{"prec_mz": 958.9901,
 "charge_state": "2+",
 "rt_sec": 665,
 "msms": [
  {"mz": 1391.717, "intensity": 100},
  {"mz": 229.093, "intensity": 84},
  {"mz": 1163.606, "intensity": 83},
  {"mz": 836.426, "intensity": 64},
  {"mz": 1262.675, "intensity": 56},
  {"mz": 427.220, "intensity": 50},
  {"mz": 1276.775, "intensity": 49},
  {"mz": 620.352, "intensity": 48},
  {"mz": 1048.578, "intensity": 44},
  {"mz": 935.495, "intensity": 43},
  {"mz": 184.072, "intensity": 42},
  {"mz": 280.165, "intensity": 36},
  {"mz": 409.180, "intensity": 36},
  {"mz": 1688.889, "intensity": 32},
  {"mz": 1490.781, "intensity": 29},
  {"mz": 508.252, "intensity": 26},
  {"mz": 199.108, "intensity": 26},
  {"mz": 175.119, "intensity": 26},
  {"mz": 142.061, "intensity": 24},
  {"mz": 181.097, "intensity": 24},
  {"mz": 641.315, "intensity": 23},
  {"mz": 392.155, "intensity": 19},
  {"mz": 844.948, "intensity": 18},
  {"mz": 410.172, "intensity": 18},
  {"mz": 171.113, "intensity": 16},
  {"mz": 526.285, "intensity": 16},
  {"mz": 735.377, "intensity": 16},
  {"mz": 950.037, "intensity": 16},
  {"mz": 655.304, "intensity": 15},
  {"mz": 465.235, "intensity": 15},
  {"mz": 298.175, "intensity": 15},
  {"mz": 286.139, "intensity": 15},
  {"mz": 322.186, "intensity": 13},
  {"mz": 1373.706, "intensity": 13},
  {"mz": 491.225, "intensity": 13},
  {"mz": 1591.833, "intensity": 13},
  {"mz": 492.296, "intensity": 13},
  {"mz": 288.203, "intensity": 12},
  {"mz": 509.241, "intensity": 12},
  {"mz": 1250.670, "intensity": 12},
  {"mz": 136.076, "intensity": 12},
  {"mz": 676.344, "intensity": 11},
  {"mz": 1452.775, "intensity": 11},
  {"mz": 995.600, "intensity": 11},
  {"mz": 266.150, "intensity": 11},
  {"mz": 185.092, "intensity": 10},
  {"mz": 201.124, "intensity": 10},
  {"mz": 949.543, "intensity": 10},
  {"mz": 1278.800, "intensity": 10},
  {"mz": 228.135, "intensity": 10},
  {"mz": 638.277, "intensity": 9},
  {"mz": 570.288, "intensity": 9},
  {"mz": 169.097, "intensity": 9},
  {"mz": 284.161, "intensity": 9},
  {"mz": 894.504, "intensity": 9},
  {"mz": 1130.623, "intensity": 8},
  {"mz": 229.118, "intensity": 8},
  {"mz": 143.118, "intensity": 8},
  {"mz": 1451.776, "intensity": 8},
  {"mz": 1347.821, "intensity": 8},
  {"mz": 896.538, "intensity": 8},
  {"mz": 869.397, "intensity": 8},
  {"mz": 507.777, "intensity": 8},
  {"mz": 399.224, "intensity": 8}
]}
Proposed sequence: (+57.02)-GNPTVEVDLVTDQGLFR, 55%
Measured neutral mass: 1915.966 Da
Annotated peaks: [(175.119, "y_1+"), (322.186, "y_2+"), (492.296, "y_4+"), (620.352, "y_5+"), (735.377, "y_6+"), (836.426, "y_7+"), (935.495, "y_8+"), (1048.578, "y_9+"), (1163.606, "y_10+"), (1262.675, "y_11+"), (1391.717, "y_12+"), (1490.781, "y_13+"), (1591.833, "y_14+"), (1688.889, "y_15+"), (844.948, "y_15++"), (229.093, "b_2+"), (655.304, "b_6+"), (869.397, "b_8+"), (1373.706, "y_12-H2O+"), (409.180, "b_4-H2O+"), (410.172, "b_4-NH3+"), (508.252, "b_5-H2O+"), (509.241, "b_5-NH3+"), (638.277, "b_6-NH3+"), (143.118, "int(GL-CO)"), (171.113, "int(GL)"), (181.097, "int(PT-H2O)"), (199.108, "int(PT)"), (201.124, "int(TV)"), (229.118, "int(VE)"), (280.165, "int(PTV-H2O)"), (298.175, "int(PTV)"), (427.220, "int(PTVE)"), (526.285, "int(PTVEV)"), (641.315, "int(PTVEVD)")]

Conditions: Digest: trypsin. Measured on Q Exactive HF.